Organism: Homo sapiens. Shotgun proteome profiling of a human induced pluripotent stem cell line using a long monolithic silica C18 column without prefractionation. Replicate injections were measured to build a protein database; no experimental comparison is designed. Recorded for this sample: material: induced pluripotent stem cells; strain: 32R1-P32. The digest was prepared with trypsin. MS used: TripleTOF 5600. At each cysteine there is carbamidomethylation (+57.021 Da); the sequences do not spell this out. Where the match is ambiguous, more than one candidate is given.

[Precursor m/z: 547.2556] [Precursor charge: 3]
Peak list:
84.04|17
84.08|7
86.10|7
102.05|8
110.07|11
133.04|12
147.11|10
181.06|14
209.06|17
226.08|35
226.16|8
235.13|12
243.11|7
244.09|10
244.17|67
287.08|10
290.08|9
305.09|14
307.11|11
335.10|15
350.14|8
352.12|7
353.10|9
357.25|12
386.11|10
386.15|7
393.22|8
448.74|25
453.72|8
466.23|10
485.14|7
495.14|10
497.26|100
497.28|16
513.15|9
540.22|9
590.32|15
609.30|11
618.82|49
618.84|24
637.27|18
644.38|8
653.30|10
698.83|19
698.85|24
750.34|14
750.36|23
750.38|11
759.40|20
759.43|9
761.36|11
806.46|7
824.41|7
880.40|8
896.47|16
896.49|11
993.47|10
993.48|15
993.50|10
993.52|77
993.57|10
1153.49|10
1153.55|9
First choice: ENCGSVPHDTWLPK 99%
Calculated monoisotopic mass: 1638.7460 Da
Stretches of unproven order: E1-N2, S5-V6, T10-W11
Assignments:
ion	m/z
y1	147.11
y2	244.17
y3	357.25
y5	644.38
y6	759.40
y7	896.47
y7^2+	448.74
y8	993.52
y8^2+	497.26
y10^2+	590.32
y11^2+	618.82
y12^2+	698.83
y12^3+	466.23
b2	244.09
b2-18	226.08
b3-18	386.11
b10-18^2+	540.22
a1	102.05
CGS-18 internal	287.08
CGS internal	305.09
PHDTWL internal	750.36
imm. E-18	84.04
imm. K-17	84.08
imm. L/I	86.10
imm. H	110.07
imm. C(cam)	133.04